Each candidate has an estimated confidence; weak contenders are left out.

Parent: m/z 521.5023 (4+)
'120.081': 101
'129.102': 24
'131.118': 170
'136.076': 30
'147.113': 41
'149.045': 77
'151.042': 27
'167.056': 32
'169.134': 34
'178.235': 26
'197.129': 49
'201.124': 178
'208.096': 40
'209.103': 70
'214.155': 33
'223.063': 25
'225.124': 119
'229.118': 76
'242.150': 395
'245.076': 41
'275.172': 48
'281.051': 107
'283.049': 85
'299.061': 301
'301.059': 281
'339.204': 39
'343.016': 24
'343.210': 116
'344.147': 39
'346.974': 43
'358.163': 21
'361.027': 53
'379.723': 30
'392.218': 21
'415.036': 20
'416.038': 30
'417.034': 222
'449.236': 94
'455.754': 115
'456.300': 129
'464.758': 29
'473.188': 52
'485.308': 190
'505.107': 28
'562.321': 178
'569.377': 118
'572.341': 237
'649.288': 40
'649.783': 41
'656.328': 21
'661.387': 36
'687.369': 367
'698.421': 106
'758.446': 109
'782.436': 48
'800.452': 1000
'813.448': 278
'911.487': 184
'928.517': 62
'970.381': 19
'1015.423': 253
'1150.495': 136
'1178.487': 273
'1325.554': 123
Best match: HAPDIHNDDYFPVLGASSK - near certain
Modified residues: none
Formula: C93H135N25O30
Monoisotopic mass: 2081.9807 Da
Explained intensity: 28%
Bond coverage: 9 of 18
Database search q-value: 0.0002
From protein: Protein CDV3 homolog (LOC113504094, A0A7E5WMP0)
Precursor neutral mass: 2081.980 Da
Residues the ladder does not order: H1-A2, P3-D9, A16-S18
Marked peaks:
* 120.081 = immonium F
* 129.102 = y1-H2O
* 136.076 = immonium Y
* 147.113 = y1
* 209.103 = b2
* 225.124 = y5++
* 242.150 = internal LGA
* 379.723 = y8++
* 392.218 = y4
* 449.236 = y5
* 562.321 = y6
* 661.387 = y7
* 758.446 = y8
* 1015.423 = b9
* 1150.495 = a10
* 1178.487 = b10
* 1325.554 = b11

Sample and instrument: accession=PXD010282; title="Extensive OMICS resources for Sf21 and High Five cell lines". Species in the dataset: Spodoptera frugiperda and Trichoplusia ni. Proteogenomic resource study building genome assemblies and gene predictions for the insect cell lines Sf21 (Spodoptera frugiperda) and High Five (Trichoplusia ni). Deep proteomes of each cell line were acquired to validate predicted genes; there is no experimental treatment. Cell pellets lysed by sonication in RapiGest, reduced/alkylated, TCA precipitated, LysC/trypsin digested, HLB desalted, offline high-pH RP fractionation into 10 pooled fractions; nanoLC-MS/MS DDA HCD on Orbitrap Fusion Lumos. The sample: strain: High Five; material: cells; extract: tryptic peptides, high pH reversed-phase prefractionated; method: MaxQuant Andromeda peak list, HCD FTMS. Protein digestion was performed with trypsin. Where isotope peaks gave a fragment's charge, it was converted to its singly charged m/z.